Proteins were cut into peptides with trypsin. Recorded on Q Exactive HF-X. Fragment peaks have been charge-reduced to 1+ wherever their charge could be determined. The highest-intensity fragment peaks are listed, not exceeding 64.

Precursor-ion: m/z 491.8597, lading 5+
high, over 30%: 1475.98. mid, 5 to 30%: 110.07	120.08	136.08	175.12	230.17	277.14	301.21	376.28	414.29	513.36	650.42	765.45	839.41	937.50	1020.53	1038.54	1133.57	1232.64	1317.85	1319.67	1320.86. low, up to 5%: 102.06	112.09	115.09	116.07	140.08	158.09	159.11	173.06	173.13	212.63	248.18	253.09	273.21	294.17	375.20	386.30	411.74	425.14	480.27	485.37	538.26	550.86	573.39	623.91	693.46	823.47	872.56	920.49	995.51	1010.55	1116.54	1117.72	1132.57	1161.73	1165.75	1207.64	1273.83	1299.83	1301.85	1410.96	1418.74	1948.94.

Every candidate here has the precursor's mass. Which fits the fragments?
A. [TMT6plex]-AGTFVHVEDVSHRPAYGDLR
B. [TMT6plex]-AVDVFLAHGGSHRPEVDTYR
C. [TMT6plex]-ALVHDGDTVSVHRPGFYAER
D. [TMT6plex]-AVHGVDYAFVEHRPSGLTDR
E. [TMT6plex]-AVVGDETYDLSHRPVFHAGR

Result: C, [TMT6plex]-ALVHDGDTVSVHRPGFYAER.

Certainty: confident, 99%
Fragment ions: b7 at 937.50, Imm-H at 110.07, b3 at 513.36, cleaved tag at 230.17, b8-H2O at 1020.53, y7 at 839.41, b2 at 414.29, y1 at 175.12, b5 at 765.45, Imm-Y at 136.08, b4 at 650.42, b1 at 301.21, Imm-F at 120.08, b8 at 1038.54, y9 at 1132.57, y3 at 375.20, b6²⁺ at 411.74, y8 at 995.51, HD internal at 253.09, Imm-R-NH3 at 112.09, a3 at 485.37, HDGD internal at 425.14, HR internal at 294.17, a2 at 386.30, y1-NH3 at 158.09, a8 at 1010.55, SVHR internal at 480.27, y4 at 538.26, Imm-E at 102.06, a1 at 273.21, DG internal at 173.06